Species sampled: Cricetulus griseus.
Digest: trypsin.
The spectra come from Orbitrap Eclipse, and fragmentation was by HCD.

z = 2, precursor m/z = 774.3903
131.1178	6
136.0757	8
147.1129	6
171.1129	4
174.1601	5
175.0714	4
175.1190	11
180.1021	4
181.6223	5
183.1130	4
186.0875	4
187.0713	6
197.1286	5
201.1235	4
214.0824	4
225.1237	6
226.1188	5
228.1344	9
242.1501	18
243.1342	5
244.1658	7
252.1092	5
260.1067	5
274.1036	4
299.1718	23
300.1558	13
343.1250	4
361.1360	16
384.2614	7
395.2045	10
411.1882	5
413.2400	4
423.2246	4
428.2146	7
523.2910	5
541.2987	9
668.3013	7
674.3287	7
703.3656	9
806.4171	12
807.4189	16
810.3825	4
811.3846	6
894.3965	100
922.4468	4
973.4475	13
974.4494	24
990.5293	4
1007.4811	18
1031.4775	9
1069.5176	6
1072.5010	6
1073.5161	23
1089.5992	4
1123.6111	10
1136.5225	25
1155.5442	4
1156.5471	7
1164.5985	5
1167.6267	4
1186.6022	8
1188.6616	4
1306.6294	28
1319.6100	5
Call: LQGIEIPEGTDYGR
Posterior probability: 0.99
Modified residues: none
Elemental formula: C67H106N18O24
Monoisotopic mass: 1546.7627 Da
Intensity explained: 51%
Bond coverage: 8 of 13
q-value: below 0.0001
From protein: Iron-sulfur cluster co-chaperone protein HscB (Hscb, G3HCC2)
Position in protein: 143-156
Species: Cricetulus griseus
What each peak is: 136.0757 imm Y, 171.1129 internal-GI, 175.1190 y1, 186.0875 internal-QG, 187.0713 internal-EG, 225.1237 b2-NH3, 242.1501 b2, 243.1342 internal-IE, 274.1036 internal-GTD, 299.1718 b3, 300.1558 internal-GIE, 395.2045 y3, 413.2400 internal-GIEI, 428.2146 internal-QGIE, 523.2910 b5-H2O, 541.2987 b5, 668.3013 y6, 894.3965 y8, 1007.4811 y9, 1136.5225 y10, 1306.6294 y12